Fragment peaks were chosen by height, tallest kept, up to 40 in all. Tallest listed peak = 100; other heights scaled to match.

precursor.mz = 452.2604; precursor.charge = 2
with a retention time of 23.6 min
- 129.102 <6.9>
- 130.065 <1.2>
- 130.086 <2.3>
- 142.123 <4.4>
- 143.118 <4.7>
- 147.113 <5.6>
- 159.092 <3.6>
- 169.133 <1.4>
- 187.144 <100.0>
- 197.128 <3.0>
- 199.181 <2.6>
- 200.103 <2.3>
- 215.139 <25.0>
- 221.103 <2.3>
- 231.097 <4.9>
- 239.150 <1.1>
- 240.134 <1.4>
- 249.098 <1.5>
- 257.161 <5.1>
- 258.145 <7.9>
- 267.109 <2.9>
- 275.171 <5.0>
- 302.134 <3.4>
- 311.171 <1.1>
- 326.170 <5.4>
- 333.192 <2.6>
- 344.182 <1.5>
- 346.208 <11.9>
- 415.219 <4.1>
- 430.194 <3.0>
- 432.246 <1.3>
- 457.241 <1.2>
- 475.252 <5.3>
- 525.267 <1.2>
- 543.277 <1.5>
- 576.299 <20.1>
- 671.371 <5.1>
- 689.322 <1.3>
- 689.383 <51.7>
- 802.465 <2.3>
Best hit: TLLTEAQK (0.99)
Modified residues: none; Precursor mass error: -1.2 ppm; Explained intensity: 89%; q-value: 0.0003; From protein: Uncharacterized protein (THSYN_15395, A0A2K8U9C6); Stretches of unproven order: none
Peak assignments:
- y1 +K, 147.113
- y2 +Q, 275.171
- y3 +A, 346.208
- y4 +E, 475.252
- y5 +T, 576.299
- y6 +L, 689.383
- y7 +L, 802.465
- b2 +TL, 215.139
- y1-H2O, 129.102
- y1-NH3, 130.086
- y2-H2O, 257.161
- y2-NH3, 258.145
- y4-H2O, 457.241
- y6-H2O, 671.371
- b2-H2O, 197.128
- a2, 187.144
- internal AQ, 200.103
- internal TE, 231.097
- internal TEA, 302.134
- internal LTE-H2O, 326.170
- internal LTE, 344.182
- internal LTEA, 415.219
- internal TEAQ, 430.194

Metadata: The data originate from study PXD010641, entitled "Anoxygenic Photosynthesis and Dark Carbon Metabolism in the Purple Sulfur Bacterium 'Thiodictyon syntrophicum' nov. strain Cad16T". Source species: Candidatus Thiodictyon syntrophicum str. Cad16. Conditions of this sample: strain: Cad16T; genome: GCA_002813775.1; material: cells from in situ dialysis bag culture; medium: autotrophic Pfennig's medium II; setting: Lake Cadagno chemocline, in situ. Proteolysis was carried out with trypsin. Spectra from Q Exactive, fragmentation method HCD.